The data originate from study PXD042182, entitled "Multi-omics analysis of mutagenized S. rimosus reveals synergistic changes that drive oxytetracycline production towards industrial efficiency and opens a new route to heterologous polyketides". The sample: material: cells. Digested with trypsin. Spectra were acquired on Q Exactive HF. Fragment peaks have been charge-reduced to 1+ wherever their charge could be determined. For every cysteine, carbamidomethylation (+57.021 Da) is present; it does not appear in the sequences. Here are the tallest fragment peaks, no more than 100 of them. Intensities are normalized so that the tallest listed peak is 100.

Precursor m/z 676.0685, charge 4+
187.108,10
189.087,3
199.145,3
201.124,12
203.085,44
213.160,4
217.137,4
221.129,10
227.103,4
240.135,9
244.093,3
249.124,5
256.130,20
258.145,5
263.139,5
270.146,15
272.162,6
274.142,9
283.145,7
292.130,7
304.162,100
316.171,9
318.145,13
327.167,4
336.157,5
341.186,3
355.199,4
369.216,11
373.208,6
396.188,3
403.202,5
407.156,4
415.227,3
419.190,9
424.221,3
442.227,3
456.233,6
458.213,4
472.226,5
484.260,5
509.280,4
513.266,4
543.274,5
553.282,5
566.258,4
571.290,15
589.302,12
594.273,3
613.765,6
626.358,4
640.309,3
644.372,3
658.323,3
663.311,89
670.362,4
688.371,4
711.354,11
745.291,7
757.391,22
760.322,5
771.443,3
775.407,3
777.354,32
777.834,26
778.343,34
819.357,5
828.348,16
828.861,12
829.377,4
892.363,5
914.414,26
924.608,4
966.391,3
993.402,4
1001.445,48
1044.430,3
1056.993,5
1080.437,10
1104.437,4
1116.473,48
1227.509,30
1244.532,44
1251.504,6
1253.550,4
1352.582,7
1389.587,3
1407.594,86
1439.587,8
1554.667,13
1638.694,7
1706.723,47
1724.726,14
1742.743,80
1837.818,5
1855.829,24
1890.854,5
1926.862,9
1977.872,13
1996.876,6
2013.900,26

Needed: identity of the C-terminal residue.
R (arginine).

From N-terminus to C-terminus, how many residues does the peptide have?
24 residues in total.

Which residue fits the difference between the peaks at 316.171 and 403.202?
Taking the difference yields 87.031, in agreement with serine (S), residue mass 87.032.

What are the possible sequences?
1. AMLSSVVSALSTFYQDSHNPFDER (0.99)

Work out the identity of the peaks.
304.16 is y2, 663.31 is y5, 1407.59 is y11, 1742.74 is y14, 1001.45 is y8, 1116.47 is y9, 1244.53 is y10, 203.09 is b2, 777.35 is y6, 1227.51 is y10-NH3, 777.83 is y12++, 914.41 is y7, 2013.90 is y17, 1855.83 is y15, 757.39 is b8-H2O, 256.13 is int(SSV-H2O), 571.29 is b6-H2O, 1724.73 is y14-H2O, 1554.67 is y12, 318.15 is int(STF-H2O), 201.12 is int(LS), 589.30 is b6, 187.11 is int(SV), 221.13 is int(TF-CO), 419.19 is y3, 274.14 is int(SSV), 1926.86 is y16, 240.14 is int(VSA-H2O), 316.17 is b3, 292.13 is int(YQ), 1638.69 is y13-NH3, 1996.88 is y17-NH3, 373.21 is int(SSVV), 613.77 is y10-H2O++, 272.16 is int(SAL), 760.32 is y6-NH3, 258.15 is int(VSA), 1837.82 is y15-H2O, 1056.99 is y18++, 249.12 is int(TF), 819.36 is y13-H2O++, 403.20 is b4, 336.16 is int(STF), 472.23 is b5-H2O, 407.16 is int(YQD), 688.37 is b7, 670.36 is b7-H2O, 566.26 is y4, 189.09 is int(ST), 199.15 is int(VV), 244.09 is int(QD), 1389.59 is y11-H2O, 775.41 is b8